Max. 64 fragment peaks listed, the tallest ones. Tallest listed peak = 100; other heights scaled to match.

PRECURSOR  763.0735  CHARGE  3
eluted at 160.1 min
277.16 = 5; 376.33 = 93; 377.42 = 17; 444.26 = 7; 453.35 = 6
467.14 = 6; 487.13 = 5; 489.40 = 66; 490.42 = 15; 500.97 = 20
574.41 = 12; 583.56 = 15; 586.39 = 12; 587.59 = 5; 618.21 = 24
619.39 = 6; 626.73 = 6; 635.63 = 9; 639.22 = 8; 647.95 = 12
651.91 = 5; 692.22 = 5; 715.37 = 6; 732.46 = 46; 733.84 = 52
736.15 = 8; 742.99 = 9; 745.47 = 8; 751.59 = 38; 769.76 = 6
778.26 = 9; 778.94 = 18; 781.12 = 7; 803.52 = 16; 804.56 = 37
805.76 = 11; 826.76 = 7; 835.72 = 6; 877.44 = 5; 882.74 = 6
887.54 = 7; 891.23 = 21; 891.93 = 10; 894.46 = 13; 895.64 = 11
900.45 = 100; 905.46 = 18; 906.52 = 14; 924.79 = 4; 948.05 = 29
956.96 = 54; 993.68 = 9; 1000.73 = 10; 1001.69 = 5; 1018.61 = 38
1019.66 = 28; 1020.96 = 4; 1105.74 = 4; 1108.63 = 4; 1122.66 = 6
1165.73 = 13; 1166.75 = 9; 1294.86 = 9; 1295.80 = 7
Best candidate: [TMT6plex]-VEGAFATIM[Oxidation]EW[Trp->Kynurenin]ANEIK[TMT6plex] [90%]
Calculated monoisotopic mass: 2286.1972 Da
Precursor mass error: +0.7 ppm
Bonds covered: 11 of 15
Protein match: Pyruvate, phosphate dikinase (PPDK, A0SNX6)
Taxon: Paratrimastix pyriformis
Measured neutral mass: 2286.199 Da
Fragment matches:
376.33 → y1
489.40 → y2
956.96 → b15^2
732.46 → y4
1018.61 → b8
804.56 → b6
1019.66 → b8 iso1
891.23 → b14-H2O^2
500.97 → b8-H2O^2
905.46 → b7
377.42 → y1 iso1
803.52 → y5
583.56 → b9^2
490.42 → y2 iso1
1165.73 → b9
647.95 → b10^2
586.39 → b4
574.41 → b9-H2O^2
805.76 → b6 iso1
1166.75 → b9 iso1
778.26 → y11^2 or b12^2
635.63 → y8^2
993.68 → y6
835.72 → b13^2
1122.66 → y7
587.59 → b4 iso1

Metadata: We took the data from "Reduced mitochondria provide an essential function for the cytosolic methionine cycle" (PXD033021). Source species: Paratrimastix pyriformis. Recorded for this sample: material: cells; tmt channels: differential centrifugation subcellular fractions (LOPIT). Digested with trypsin. Fragment spectra were generated by CID and measured on Orbitrap Fusion. Fragment masses are of low resolution, good to about 0.5 m/z.